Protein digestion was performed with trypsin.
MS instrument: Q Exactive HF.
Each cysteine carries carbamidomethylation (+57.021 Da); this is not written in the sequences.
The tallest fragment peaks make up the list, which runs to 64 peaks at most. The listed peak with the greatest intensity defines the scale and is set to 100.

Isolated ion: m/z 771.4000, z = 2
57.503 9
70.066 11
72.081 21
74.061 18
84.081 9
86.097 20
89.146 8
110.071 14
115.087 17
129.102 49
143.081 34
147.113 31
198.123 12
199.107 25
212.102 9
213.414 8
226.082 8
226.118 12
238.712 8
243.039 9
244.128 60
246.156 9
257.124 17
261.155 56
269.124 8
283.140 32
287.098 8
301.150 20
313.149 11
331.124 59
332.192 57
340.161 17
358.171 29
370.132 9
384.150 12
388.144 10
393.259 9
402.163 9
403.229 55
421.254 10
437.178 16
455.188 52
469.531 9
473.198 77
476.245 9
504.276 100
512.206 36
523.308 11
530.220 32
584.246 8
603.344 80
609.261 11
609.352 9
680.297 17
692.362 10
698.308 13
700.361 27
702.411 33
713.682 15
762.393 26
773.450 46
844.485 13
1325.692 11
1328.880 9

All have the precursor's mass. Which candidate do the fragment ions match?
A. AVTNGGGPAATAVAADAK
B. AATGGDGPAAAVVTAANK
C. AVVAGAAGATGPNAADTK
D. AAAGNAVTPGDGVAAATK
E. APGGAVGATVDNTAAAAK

AATGGDGPAAAVVTAANK (B).

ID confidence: 99%
Fragment assignments:
  147.113 y1
  261.155 y2
  332.192 y3
  403.229 y4
  504.276 y5
  603.344 y6
  702.411 y7
  773.450 y8
  844.485 y9
  700.361 y16^2+
  143.081 b2
  244.128 b3
  301.150 b4
  358.171 b5
  473.198 b6
  530.220 b7
  698.308 b9
  129.102 y1-H2O
  226.118 b3-H2O
  283.140 b4-H2O
  340.161 b5-H2O
  455.188 b6-H2O
  512.206 b7-H2O
  609.261 b8-H2O
  680.297 b9-H2O
  115.087 a2
  762.393 p-H2O^2+
  257.124 int. AAN
  287.098 int. GGDG
  331.124 int. TGGD
  70.066 imm P
  72.081 imm V
  74.061 imm T
  84.081 imm K-NH3